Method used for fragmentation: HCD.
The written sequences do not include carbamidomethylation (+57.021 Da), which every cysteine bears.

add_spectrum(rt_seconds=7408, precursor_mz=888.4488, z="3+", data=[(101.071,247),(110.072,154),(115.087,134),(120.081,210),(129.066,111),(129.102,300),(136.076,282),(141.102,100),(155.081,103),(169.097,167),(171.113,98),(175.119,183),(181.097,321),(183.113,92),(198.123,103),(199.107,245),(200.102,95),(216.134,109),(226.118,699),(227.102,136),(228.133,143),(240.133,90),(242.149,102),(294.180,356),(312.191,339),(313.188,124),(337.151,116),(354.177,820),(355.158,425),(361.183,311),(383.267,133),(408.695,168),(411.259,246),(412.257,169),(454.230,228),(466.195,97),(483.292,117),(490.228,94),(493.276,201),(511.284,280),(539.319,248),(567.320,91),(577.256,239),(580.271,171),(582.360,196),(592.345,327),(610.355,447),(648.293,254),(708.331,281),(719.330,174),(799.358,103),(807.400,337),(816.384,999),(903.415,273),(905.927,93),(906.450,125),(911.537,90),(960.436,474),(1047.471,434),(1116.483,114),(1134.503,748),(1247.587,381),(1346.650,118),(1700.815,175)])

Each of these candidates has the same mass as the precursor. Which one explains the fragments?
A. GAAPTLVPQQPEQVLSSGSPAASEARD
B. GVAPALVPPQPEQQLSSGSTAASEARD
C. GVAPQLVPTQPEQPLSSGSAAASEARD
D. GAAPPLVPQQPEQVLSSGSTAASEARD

Result: A, GAAPTLVPQQPEQVLSSGSPAASEARD.

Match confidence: 0.99
Matched peaks: 816.384 [y8], 354.177 [int PQQ], 1134.503 [y12], 226.118 [int PQ], 960.436 [y10], 610.355 [b7], 1047.471 [y11], 355.158 [int QPE], 1247.587 [y13], 294.180 [int PTL-H2O], 312.191 [int PTL], 592.345 [b7-H2O], 181.097 [y3++], 361.183 [y3], 708.331 [int PQQPEQ], 511.284 [b6], 903.415 [y9], 648.293 [y6], 101.071 [a2], 411.259 [int PTLV], 199.107 [int PT], 577.256 [y5], 454.230 [int PEQV], 493.276 [b6-H2O], 582.360 [a7], 1700.815 [y17], 719.330 [y7], 580.271 [int PQQPE], 408.695 [y8++], 169.097 [int AP], 228.133 [int QV], 227.102 [int PE], 1346.650 [y14], 483.292 [a6], 337.151 [int QPE-H2O], 1116.483 [y12-H2O], 129.066 [b2], 799.358 [y8-NH3], 198.123 [int PQ-CO], 141.102 [int AP-CO], 171.113 [int PT-CO], 200.102 [b3], 490.228 [y4], 905.927 [y18-H2O++], 240.133 [int AAP]